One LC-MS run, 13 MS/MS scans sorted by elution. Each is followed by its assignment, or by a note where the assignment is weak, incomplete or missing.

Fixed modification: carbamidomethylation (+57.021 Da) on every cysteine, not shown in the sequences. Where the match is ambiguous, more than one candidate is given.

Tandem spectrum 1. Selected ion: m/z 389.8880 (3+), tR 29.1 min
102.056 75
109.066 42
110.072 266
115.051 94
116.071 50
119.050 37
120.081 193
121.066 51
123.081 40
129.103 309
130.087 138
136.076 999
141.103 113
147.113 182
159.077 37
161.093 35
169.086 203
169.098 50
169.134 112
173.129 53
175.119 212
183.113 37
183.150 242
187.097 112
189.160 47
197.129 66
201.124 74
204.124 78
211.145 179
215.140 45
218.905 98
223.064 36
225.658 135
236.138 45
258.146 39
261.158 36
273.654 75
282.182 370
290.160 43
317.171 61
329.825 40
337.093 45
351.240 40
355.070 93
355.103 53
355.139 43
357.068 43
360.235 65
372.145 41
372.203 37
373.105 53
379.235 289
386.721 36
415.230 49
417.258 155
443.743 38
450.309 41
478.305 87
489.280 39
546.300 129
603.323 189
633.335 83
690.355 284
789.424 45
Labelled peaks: 175.119 = y1, 417.258 = y2, 546.300 = y3, 273.654 = y3²⁺, 603.323 = y4, 690.355 = y5, 789.424 = y6, 443.743 = y7²⁺, 211.145 = b2, 282.182 = b3, 379.235 = b4, 478.305 = b5, 183.150 = a2, 351.240 = a4, 450.309 = a5, 102.056 = imm E
Best match: PLAPVSGEK[GG]R 0.99
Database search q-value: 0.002; Protein's organism: Homo sapiens; Termini: one end was not made by the enzyme

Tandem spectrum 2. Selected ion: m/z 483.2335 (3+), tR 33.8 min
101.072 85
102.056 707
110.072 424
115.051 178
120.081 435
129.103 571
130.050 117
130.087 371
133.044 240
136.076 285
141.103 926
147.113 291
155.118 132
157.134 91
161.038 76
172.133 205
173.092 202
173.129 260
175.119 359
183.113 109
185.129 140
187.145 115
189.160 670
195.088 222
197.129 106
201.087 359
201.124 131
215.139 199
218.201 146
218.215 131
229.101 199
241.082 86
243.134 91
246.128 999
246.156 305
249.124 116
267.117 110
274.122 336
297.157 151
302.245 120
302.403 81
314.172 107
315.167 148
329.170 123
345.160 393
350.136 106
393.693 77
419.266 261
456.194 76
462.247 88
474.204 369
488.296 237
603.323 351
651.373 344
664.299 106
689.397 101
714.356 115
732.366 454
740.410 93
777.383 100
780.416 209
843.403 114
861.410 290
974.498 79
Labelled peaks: 175.119 = y1, 246.156 = y2, 488.296 = y3, 603.323 = y4, 732.366 = y5, 861.410 = y6, 974.498 = y7, 274.122 = b2, 345.160 = b3, 474.204 = b4, 714.356 = y5-H2O, 843.403 = y6-H2O, 456.194 = b4-H2O, 133.044 = a1, 246.128 = a2, 314.172 = int LAE, 102.056 = imm E
Best match: CLAEIEEDK[GG]AR 0.99
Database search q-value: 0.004; Protein's organism: Homo sapiens; Termini: one end was not made by the enzyme

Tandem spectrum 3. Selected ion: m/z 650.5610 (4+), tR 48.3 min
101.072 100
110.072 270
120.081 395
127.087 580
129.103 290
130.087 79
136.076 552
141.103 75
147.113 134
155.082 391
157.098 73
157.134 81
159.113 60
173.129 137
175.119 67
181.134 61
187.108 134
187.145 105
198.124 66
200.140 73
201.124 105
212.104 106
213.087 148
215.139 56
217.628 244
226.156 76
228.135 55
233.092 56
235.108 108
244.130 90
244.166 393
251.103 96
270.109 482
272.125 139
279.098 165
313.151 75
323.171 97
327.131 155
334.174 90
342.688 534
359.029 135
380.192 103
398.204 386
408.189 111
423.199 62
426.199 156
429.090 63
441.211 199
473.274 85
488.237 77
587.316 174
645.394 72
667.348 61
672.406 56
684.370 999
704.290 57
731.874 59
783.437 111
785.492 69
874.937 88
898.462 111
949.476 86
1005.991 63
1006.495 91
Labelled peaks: 147.113 = y1, 244.166 = y2, 473.274 = y4, 587.316 = y5, 684.370 = y6, 342.688 = y6²⁺, 783.437 = y7, 898.462 = y8, 731.874 = y12²⁺, 874.937 = y15²⁺, 1005.991 = y17²⁺, 155.082 = b2, 270.109 = b3, 327.131 = b4, 426.199 = b5, 704.290 = b7, 129.103 = y1-H2O, 130.087 = y1-NH3, 226.156 = y2-H2O, 228.135 = y4-H2O²⁺, 667.348 = y6-NH3, 334.174 = y6-NH3²⁺, 408.189 = b5-H2O, 127.087 = a2, 398.204 = a5, 157.098 = int GV, 212.104 = int PN, 213.087 = int PN[Deamidated], 235.108 = int FS, 251.103 = int YD-CO, 272.125 = int N[Deamidated]GV, 279.098 = int YD, 313.151 = int PNT, 441.211 = int PNTQ, 101.072 = imm Q, 110.072 = imm H, 120.081 = imm F, 136.076 = imm Y, 1006.495 = y17²⁺+i
Best match: GPN[Deamidated]GVYDFSQAHNAK[GG]DVPNTQPK 0.90
Protein's organism: Homo sapiens

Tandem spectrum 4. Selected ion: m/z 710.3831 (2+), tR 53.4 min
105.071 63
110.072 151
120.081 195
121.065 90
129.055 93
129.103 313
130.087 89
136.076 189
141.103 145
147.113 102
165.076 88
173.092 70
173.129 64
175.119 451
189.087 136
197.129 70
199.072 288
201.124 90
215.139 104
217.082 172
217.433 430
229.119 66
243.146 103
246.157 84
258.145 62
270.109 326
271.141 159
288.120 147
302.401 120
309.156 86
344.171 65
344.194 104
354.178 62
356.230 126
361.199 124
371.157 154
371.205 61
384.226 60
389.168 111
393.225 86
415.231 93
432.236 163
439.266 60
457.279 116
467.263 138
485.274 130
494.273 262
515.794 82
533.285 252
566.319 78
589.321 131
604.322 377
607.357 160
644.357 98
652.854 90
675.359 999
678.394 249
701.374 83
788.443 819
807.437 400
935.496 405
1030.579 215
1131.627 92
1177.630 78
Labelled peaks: 175.119 = y1, 361.199 = y2, 432.236 = y3, 533.285 = y4, 604.322 = y5, 675.359 = y6, 788.443 = y7, 1030.579 = y8, 515.794 = y8²⁺, 1131.627 = y9, 566.319 = y9²⁺, 217.082 = b2, 288.120 = b3, 389.168 = b4, 344.171 = y2-NH3, 199.072 = b2-H2O, 270.109 = b3-H2O, 371.157 = b4-H2O, 189.087 = a2, 173.092 = int TA, 344.194 = int TK[GG], 356.230 = int K[GG]I, 415.231 = int ATK[GG], 439.266 = int TK[GG]I-H2O, 457.279 = int TK[GG]I
Best match: DTATK[GG]IAATAWR isolated at M+1 0.90
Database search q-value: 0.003; Protein's organism: Homo sapiens

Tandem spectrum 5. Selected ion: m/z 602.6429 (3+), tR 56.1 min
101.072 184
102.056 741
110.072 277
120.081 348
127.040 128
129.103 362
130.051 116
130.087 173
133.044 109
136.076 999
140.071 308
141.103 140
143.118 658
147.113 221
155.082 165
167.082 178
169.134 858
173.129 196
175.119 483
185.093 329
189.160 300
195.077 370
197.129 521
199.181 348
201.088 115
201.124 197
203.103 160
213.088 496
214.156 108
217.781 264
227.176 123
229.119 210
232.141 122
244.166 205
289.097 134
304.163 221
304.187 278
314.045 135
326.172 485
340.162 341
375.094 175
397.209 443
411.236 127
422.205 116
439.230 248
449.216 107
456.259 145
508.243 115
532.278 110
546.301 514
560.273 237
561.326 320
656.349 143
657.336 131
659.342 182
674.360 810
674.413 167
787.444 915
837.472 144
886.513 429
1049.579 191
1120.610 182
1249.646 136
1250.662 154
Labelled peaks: 175.119 = y1, 304.163 = y2, 546.301 = y3, 674.360 = y4, 787.444 = y5, 886.513 = y6, 1049.579 = y7, 1120.610 = y8, 656.349 = y4-H2O, 657.336 = y4-NH3, 213.088 = b2-H2O, 102.056 = a1, 203.103 = a2, 326.172 = int EPV, 397.209 = int PVEA, 560.273 = int PVEAY, 659.342 = int PVEAYV, 101.072 = imm Q, 136.076 = imm Y
Best match: ETEPVEAYVIQK[GG]ER isolated at M+1 0.99
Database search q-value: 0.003; Protein's organism: Homo sapiens

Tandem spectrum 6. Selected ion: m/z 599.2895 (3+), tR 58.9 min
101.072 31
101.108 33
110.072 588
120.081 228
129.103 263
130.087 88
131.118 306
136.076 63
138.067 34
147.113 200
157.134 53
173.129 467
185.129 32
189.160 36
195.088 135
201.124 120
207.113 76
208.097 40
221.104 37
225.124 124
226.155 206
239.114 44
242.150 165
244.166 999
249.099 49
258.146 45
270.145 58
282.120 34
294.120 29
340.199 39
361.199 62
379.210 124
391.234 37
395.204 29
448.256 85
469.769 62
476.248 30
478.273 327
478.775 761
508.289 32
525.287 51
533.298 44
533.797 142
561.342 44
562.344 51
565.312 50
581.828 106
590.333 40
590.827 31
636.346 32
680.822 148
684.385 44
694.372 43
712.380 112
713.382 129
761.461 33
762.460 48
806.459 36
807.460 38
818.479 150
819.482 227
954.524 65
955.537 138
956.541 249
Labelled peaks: 147.113 = y1, 476.248 = y4, 680.822 = y11²⁺, 201.124 = b2, 129.103 = y1-H2O, 130.087 = y1-NH3, 258.146 = y2-NH3, 270.145 = b3-H2O, 173.129 = a2, 101.072 = imm Q, 101.108 = imm K, 120.081 = imm F
Best match: SLSFPK[GG]LDSDDSNQK isolated at M+1 0.65; none of these 0.35

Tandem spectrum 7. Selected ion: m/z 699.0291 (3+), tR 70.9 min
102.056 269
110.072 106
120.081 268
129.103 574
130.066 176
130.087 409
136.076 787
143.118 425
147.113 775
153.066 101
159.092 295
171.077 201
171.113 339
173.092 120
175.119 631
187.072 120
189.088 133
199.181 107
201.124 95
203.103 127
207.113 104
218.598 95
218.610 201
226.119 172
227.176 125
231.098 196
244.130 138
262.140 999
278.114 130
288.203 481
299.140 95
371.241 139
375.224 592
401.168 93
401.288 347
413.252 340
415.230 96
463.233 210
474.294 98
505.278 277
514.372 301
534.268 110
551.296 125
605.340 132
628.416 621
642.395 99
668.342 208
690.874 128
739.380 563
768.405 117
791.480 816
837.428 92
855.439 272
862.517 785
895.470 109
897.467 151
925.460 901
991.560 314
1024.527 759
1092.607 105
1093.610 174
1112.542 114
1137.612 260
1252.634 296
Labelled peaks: 175.119 = y1, 288.203 = y2, 401.288 = y3, 514.372 = y4, 628.416 = y5, 791.480 = y6, 862.517 = y7, 991.560 = y8, 1092.607 = y9, 171.113 = b2, 413.252 = b3, 143.118 = a2, 415.230 = int AK[GG]T, 102.056 = imm E, 136.076 = imm Y
Best match: VAK[GG]TAN[Deamidated]DTSTEAYNLLLR 0.85; none of these 0.15
Protein's organism: Homo sapiens

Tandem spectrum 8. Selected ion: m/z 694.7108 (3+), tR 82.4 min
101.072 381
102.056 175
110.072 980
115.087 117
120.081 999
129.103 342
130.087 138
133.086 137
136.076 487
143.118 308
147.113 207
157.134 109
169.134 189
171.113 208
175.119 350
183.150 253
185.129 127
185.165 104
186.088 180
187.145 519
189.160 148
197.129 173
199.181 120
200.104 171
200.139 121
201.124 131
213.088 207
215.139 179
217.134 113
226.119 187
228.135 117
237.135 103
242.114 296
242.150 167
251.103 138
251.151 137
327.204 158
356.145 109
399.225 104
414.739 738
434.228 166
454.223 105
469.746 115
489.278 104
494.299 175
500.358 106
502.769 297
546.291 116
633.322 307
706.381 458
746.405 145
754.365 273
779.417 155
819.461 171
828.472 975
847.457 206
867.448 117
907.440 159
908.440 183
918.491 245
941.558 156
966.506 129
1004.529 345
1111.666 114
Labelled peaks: 175.119 = y1, 489.278 = y4, 828.472 = y6, 414.739 = y6²⁺, 941.558 = y7, 1111.666 = y9, 242.114 = b3, 242.150 = int AGL, 101.072 = imm Q, 120.081 = imm F
Best match: SGPLGDQPFAGLLPK[GG]NLSR isolated at M+1 0.85; none of these 0.15
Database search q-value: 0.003; Protein's organism: Homo sapiens

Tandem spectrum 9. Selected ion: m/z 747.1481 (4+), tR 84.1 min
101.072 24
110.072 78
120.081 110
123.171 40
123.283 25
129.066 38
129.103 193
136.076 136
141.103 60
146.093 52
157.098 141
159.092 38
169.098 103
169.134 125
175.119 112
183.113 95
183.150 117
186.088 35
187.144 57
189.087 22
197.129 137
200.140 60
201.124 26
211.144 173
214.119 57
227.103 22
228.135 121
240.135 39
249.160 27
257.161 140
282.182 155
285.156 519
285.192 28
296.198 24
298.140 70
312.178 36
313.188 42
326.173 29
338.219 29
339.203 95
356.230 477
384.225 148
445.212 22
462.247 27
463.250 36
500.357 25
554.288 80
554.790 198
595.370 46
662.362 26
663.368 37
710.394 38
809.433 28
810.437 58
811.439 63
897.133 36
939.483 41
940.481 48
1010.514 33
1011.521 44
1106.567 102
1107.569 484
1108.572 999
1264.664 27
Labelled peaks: 175.119 = y1, 312.178 = y2, 595.370 = y5, 710.394 = y6, 897.133 = y24³⁺, 197.129 = b2, 296.198 = b3, 169.134 = a2, 110.072 = imm H
Best match: VPVPEVLLHSEGAASSSVCK[GG]LDGLIHR isolated at M+1 0.60; none of these 0.40

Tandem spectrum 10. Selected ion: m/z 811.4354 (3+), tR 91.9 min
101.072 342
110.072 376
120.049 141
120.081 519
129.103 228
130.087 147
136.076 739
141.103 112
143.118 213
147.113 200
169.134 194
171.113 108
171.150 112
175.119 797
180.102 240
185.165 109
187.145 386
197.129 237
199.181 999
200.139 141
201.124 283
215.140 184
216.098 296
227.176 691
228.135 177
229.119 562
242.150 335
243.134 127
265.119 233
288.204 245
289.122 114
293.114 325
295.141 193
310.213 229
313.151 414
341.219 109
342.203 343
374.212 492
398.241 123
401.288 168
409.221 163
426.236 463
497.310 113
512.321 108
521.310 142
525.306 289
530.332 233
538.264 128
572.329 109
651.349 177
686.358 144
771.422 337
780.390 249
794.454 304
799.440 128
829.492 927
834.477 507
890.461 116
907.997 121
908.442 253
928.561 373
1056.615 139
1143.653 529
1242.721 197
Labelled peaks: 175.119 = y1, 409.221 = y3, 538.264 = y4, 651.349 = y5, 780.390 = y6, 908.442 = y7, 771.422 = y13²⁺, 293.114 = b2, 890.461 = b6, 265.119 = a2, 101.072 = imm Q, 136.076 = imm Y
Best match: YELEK[GG]LPPVLNLQELEAYR isolated at M+1 0.90
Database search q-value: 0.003; Protein's organism: Homo sapiens

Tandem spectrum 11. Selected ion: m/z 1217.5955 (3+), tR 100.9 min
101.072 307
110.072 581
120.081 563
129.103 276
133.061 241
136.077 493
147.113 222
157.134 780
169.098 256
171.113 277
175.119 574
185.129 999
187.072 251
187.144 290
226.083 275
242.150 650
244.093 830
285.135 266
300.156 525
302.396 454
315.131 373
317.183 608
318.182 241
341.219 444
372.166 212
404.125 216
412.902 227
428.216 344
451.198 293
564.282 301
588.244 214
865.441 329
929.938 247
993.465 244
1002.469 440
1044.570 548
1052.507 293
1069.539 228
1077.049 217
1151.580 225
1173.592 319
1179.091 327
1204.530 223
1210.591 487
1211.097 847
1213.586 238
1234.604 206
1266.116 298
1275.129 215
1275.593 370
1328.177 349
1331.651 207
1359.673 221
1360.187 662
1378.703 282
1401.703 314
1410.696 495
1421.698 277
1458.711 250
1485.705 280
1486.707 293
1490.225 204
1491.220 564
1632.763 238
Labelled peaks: 175.119 = y1, 451.198 = y3, 564.282 = y4, 865.441 = y7, 1069.539 = y9, 1213.586 = y11, 1485.705 = y15, 1632.763 = y16, 1002.469 = y19²⁺, 1210.591 = y23²⁺, 1359.673 = y26²⁺, 1490.225 = y28²⁺, 1486.707 = b28²⁺, 1052.507 = y9-NH3, 1421.698 = y15-CH4SO, 993.465 = y19-H2O²⁺, 1266.116 = y24-NH3²⁺, 300.156 = int LAD, 315.131 = int ADQ, 318.182 = int GFL, 372.166 = int FHS, 404.125 = int DQC, 428.216 = int LADQ, 101.072 = imm Q, 110.072 = imm H, 120.081 = imm F, 1211.097 = y23²⁺+i
Best match: K[GG]LADQCTGLQGFLVFHSFGGGTGSGFTSLLM[Oxidation]ER isolated at M+2 0.85; none of these 0.15

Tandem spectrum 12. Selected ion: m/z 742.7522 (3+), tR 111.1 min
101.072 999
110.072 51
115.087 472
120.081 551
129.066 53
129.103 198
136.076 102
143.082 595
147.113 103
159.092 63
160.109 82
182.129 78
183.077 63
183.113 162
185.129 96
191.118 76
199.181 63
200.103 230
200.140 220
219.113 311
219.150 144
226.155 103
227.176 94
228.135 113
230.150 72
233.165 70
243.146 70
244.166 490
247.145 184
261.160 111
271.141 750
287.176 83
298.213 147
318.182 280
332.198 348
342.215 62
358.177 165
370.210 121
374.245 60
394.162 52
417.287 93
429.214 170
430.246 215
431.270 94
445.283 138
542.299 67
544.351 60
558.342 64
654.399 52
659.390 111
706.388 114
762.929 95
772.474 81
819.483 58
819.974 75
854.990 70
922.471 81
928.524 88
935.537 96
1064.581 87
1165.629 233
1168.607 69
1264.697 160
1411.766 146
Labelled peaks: 147.113 = y1, 244.166 = y2, 430.246 = y3, 558.342 = y4, 659.390 = y5, 772.474 = y6, 935.537 = y7, 1064.581 = y8, 1165.629 = y9, 1264.697 = y10, 1411.766 = y11, 706.388 = y11²⁺, 762.929 = y12²⁺, 854.990 = y14²⁺, 928.524 = y15²⁺, 143.082 = b2, 271.141 = b3, 370.210 = b4, 129.103 = y1-H2O, 226.155 = y2-H2O, 115.087 = a2, 243.146 = a3, 342.215 = a4, 185.129 = int AL, 191.118 = int FA-CO, 199.181 = int LL-CO, 200.103 = int AQ, 200.140 = int QV-CO, 219.113 = int FA, 219.150 = int VF-CO, 227.176 = int LL, 228.135 = int QV, 230.150 = int TK, 233.165 = int LF-CO, 247.145 = int VF, 261.160 = int LF, 298.213 = int ALL, 318.182 = int VFA, 332.198 = int FAL, 374.245 = int LLF, 394.162 = int TEY, 431.270 = int VFAL, 445.283 = int FALL, 101.072 = imm Q, 120.081 = imm F, 136.076 = imm Y, 159.092 = imm W
Best match: AAQVFALLFVTEYLTKWPK isolated at M+1 0.99
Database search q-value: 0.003; Protein's organism: Homo sapiens

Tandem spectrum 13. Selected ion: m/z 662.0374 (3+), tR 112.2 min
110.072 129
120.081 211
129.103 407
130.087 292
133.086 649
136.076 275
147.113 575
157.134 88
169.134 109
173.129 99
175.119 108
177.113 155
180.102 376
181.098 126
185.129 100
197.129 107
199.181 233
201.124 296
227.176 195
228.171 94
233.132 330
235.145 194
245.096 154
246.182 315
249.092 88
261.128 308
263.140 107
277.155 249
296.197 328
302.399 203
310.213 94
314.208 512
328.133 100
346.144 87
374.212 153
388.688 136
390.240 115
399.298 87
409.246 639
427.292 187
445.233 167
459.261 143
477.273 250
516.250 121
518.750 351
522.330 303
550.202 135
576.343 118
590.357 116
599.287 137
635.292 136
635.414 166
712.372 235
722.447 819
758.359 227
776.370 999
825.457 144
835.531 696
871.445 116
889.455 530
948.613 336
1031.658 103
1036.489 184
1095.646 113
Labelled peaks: 147.113 = y1, 246.182 = y2, 409.246 = y3, 522.330 = y4, 635.414 = y5, 722.447 = y6, 835.531 = y7, 948.613 = y8, 1095.646 = y9, 550.202 = b5, 776.370 = b7, 889.455 = b8, 1036.489 = b9, 129.103 = y1-H2O, 130.087 = y1-NH3, 228.171 = y2-H2O, 1031.658 = y9-CH4SO, 758.359 = b7-H2O, 871.445 = b8-H2O, 173.129 = int LS-CO, 199.181 = int LL-CO, 201.124 = int LS, 227.176 = int LL, 233.132 = int LM[Oxidation]-CO, 235.145 = int YV-CO, 261.128 = int LM[Oxidation], 263.140 = int YV, 277.155 = int IY, 296.197 = int ILS-H2O, 314.208 = int ILS, 374.212 = int LLM[Oxidation], 390.240 = int LIY, 427.292 = int ILSL, 477.273 = int SLIY, 136.076 = imm Y
Best match: M[Dioxidation]PMTGLLLM[Oxidation]ILSLIYVK 0.55; MPM[Dioxidation]TGLLLM[Oxidation]ILSLIYVK 0.35
Protein's organism: Homo sapiens

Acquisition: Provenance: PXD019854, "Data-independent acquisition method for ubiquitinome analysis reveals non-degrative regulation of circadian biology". The sample was obtained from Homo sapiens. The study develops a data-independent acquisition workflow for antibody-enriched diGly (ubiquitin remnant) peptides and applies it to TNF signaling and the circadian ubiquitinome in human cell lines. Proteins were subjected to digestion with trypsin. Precursors were fragmented using HCD; instrument: Q Exactive.